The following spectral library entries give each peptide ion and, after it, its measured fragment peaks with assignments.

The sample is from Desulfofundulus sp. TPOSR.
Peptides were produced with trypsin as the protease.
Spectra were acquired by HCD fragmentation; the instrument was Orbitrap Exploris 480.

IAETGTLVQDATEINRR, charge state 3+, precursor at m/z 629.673
102.055 5 imm E
129.103 7
157.134 47 a2
173.093 4 int. AT
175.119 6 y1
185.129 48 b2
201.088 7 int. AE
213.087 3 int. ET-H2O
231.098 3 int. ET
302.137 4 int. AET
314.172 8 b3
371.158 3
430.242 12 y7++
543.277 3 y9-NH3++
551.786 13 y9++
558.347 3 y4
601.320 26 y10++
602.306 6
657.863 17 y11++
708.386 15 y12++
728.393 4
736.897 58 y13++
778.419 7 y14-H2O++
778.914 8 y14-NH3++
787.422 78 y14++
833.941 3
834.435 6
842.938 27 y15-H2O++
851.943 100 y15++
859.481 12 y7
860.469 5
865.444 3
869.451 4
869.957 5
878.455 13 y16-H2O++
878.954 16 y16-NH3++
887.463 91 y16++
957.473 4 y8-NH3
1085.533 7 y9-NH3
1184.607 3 y10-NH3
Certainty: 0.99

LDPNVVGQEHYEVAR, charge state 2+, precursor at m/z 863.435
175.120 8 y1
212.104 34 int. PN
246.157 6 y2
283.178 7
311.173 37 int. PNV
327.130 4 int. DPN
345.225 7 y3
382.248 4
410.240 9 int. PNVV
426.200 7 int. DPNV
440.216 7 b4
474.269 6 y4
511.286 5 a5
539.284 20 b5
544.760 4 y9++
594.293 8 y10++
637.334 10 y5
638.346 9
643.832 8 y11++
700.853 7 y12++
740.374 4 y13-H2O++
740.866 12 b13++
749.379 84 y13++
749.880 100 y13++ isotope
774.392 16 y6
806.890 6 y14++
807.395 7 y14++ isotope
814.421 8
854.921 5 prec-NH3++
903.437 14 y7
1031.493 9 y8
1071.497 4 y9-NH3
1088.515 67 y9
1187.585 55 y10
1197.574 4
1286.650 9 y11
1400.716 4
1401.697 4
1497.758 3 y13
1498.749 4 y13 isotope
Certainty: 0.99